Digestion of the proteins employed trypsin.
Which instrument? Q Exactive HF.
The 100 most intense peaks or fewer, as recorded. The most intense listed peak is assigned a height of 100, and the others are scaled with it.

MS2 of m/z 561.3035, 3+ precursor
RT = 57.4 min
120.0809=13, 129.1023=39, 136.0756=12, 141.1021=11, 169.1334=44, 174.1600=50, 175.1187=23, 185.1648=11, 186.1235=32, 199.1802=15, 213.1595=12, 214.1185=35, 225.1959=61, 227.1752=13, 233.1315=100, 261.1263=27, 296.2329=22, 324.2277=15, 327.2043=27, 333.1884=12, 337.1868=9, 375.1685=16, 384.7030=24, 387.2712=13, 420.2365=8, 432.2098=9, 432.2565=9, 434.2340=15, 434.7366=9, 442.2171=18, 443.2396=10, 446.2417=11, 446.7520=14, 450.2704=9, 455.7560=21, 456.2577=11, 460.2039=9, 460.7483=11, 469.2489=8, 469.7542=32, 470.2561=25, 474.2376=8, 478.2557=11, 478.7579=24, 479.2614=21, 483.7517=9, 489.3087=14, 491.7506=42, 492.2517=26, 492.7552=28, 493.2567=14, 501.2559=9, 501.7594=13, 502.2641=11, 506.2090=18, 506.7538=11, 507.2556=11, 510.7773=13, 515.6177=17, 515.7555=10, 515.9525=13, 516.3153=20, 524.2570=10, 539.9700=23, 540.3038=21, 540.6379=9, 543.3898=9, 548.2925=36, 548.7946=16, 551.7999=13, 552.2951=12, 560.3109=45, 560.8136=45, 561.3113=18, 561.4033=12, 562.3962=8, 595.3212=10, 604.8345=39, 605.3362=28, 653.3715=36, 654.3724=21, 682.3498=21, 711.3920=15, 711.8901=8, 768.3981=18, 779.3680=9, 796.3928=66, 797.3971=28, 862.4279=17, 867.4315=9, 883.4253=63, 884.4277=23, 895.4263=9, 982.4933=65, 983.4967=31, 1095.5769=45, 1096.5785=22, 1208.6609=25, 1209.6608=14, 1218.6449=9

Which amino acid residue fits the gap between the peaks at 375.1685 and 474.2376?
Gap: 99.0691 | Match: valine (V) | Residue mass: 99.0684

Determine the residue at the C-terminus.
Arginine [R].

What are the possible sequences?
1. M(ox)INVLLVDDHELVR, 99%

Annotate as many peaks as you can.
y1 = 175.1187 | y3 = 387.2712 | y4 = 516.3153 | y5 = 653.3715 | y6 = 768.3981 | y6²⁺ = 384.7030 | y7 = 883.4253 | y7²⁺ = 442.2171 | y8 = 982.4933 | y8²⁺ = 491.7506 | y9 = 1095.5769 | y9²⁺ = 548.2925 | y10 = 1208.6609 | y10²⁺ = 604.8345 | y12²⁺ = 711.3920 | b2 = 261.1263 | b3 = 375.1685 | b4 = 474.2376 | a2 = 233.1315 | a4 = 446.2417 | precursor-CH4SO³⁺ = 539.9700 | int INV = 327.2043 | int HELV = 479.2614 | y8²⁺+i = 492.2517 | y8²⁺+2i = 492.7552 | y8²⁺+3i = 493.2567 | precursor-CH4SO³⁺+i = 540.3038 | precursor-CH4SO³⁺+2i = 540.6379 | y9²⁺+i = 548.7946 | y10²⁺+i = 605.3362 | y5+i = 654.3724 | y12²⁺+i = 711.8901 | y7+i = 884.4277 | y8+i = 983.4967 | y9+i = 1096.5785 | y10+i = 1209.6608

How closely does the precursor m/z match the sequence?
m/z calculated: 561.3029. Resulting error: +1.1 ppm.